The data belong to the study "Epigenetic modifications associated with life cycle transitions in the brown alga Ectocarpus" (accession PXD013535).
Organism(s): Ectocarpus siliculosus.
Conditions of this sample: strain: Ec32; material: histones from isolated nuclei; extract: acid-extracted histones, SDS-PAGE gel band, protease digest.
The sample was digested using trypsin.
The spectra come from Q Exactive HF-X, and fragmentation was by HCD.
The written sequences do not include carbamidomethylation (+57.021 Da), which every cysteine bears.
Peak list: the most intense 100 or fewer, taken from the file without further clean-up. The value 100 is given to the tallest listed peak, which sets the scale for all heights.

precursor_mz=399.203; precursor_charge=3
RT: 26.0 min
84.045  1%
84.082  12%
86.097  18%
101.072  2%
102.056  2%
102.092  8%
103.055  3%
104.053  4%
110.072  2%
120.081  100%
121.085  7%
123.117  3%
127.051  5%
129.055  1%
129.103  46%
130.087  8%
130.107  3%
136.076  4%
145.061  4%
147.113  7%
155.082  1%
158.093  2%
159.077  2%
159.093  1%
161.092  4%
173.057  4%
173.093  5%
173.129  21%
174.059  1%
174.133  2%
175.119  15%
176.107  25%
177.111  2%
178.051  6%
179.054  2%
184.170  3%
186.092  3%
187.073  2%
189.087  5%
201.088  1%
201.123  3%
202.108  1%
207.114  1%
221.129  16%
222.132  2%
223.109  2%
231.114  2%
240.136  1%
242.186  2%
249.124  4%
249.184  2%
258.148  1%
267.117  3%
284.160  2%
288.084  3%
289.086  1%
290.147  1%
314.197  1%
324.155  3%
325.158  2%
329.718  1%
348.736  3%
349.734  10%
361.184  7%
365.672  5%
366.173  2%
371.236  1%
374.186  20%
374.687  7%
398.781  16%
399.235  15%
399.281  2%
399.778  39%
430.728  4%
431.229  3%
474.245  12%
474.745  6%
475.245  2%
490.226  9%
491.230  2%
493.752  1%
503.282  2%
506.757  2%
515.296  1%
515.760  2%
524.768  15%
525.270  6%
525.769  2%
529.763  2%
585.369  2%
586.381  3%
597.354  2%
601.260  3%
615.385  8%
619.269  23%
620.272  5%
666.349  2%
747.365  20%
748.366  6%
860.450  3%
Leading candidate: FTSIKEEADR
Confidence in the match: 99%
PTMs: none
Formula: C51H82N14O19
Calculated mass: 1194.5881 Da
Share of listed intensity explained: 58%
Cleavages seen: 9 of 9
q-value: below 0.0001
Protein match: Adhesin domain-containing protein (Esi_0024_0144, D8LJ91)
Location: 31-40
Organism: Ectocarpus siliculosus
Measured neutral mass: 1194.587 Da
Order not fixed by the main ion series: none
Peak labels:
84.05	imm E-18
84.08	imm K-17
86.10	imm L/I
102.06	imm E
120.08	imm F
121.09	imm F+i
158.09	y1-17
159.08	internal AD-28
161.09	internal TS-28
173.09	internal EA-28
173.13	internal SI-28
174.13	internal SI-28+i
175.12	y1
187.07	internal AD
189.09	internal TS
201.09	internal EA
201.12	internal SI
221.13	a2
222.13	a2+i
231.11	b2-18
240.14	internal KE-18
242.19	internal IK
249.12	b2
258.15	internal KE
290.15	y2
361.18	y3
365.67	y6-17^2
366.17	y6-17^2+i
374.19	y6^2
374.69	y6^2+i
430.73	y7^2
431.23	y7^2+i
474.25	y8^2
474.75	y8^2+i
475.25	y8^2+2i
490.23	y4
491.23	y4+i
515.76	y9-18^2
524.77	y9^2
525.27	y9^2+i
525.77	y9^2+2i
601.26	y5-18
619.27	y5
620.27	y5+i
747.37	y6
748.37	y6+i
860.45	y7